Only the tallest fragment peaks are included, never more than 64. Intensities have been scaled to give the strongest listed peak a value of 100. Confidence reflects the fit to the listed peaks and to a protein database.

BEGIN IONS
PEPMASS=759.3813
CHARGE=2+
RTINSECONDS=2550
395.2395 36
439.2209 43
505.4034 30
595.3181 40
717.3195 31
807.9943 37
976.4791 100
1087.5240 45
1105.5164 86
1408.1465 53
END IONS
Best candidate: EGLLEAFYGVYEK - 0.90
Modified residues: none
Chemical formula: C72H104N14O22
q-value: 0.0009
Fragment annotation: {"439.2209": "y(3)", "595.3181": "y(5)", "976.4791": "y(8)", "1087.5240": "y(9)-H2O", "1105.5164": "y(9)"}

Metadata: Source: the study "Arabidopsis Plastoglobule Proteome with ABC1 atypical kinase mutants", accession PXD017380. The sample is from Arabidopsis thaliana. Sample details: strain: Col-0; time: 2.5 weeks growth; medium: soil, 16 hour photoperiod. Digestion was done with trypsin. The spectra were recorded on Q Exactive.